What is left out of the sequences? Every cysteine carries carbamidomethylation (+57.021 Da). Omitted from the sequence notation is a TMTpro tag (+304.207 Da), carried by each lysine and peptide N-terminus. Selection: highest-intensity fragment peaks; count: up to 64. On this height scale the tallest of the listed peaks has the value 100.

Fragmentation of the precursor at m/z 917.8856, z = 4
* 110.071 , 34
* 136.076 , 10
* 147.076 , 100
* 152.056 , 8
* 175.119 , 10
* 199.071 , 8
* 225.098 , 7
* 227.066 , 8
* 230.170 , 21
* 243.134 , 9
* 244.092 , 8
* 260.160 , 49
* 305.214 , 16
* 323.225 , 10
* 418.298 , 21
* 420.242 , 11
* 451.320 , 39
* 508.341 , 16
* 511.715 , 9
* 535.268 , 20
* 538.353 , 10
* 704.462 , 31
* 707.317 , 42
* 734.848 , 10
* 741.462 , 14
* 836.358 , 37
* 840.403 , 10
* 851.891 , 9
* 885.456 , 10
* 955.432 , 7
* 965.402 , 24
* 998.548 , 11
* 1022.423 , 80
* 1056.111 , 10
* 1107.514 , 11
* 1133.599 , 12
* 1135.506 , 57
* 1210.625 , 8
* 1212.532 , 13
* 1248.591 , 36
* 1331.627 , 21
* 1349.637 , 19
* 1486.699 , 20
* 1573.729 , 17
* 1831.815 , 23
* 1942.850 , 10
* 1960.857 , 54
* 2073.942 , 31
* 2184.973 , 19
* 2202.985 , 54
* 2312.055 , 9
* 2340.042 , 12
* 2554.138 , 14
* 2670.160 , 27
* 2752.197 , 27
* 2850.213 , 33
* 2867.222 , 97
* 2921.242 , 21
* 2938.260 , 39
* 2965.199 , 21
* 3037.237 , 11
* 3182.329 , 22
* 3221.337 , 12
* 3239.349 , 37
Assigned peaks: [(147.08, "y1"), (260.16, "y2"), (420.24, "b1"), (535.27, "b2"), (707.32, "b4"), (836.36, "b5"), (965.40, "b6"), (1022.42, "b7"), (1135.51, "b8"), (1248.59, "b9"), (1349.64, "b10"), (1486.70, "b11"), (1573.73, "b12"), (851.89, "b13++"), (1831.82, "b14"), (1960.86, "b15"), (2073.94, "b16"), (2202.99, "b17"), (2340.04, "b18"), (2670.16, "b21"), (3037.24, "b24"), (243.13, "y2-NH3"), (1331.63, "b10-H2O"), (734.85, "b11-H2O++"), (1942.85, "b15-H2O"), (2184.97, "b17-H2O"), (1107.51, "a8"), (2312.06, "a18"), (225.10, "internal-HS"), (244.09, "internal-QD"), (110.07, "imm. H"), (305.21, "tag ion")]
Interpretation: DDGDEEGLLTHSEEELEHSQDT(ph)DAEDGALQ, 0.55 / DDGDEEGLLTHSEEELEHS(ph)QDTDAEDGALQ, 0.40
These differ only in where the modification sits.
Source protein: RNA-binding protein Raly (Raly, Q64012)
Residues: 283-312
Species: Mus musculus

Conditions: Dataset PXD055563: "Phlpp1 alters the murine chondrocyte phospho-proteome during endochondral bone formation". The sample was obtained from Mus musculus. Sample details: material: chondrocytes; extract: phosphopeptide enriched (Fe-NTA); fraction: 05. Peptides were generated by digestion with trypsin. The experiment used Orbitrap Fusion Lumos as its mass spectrometer.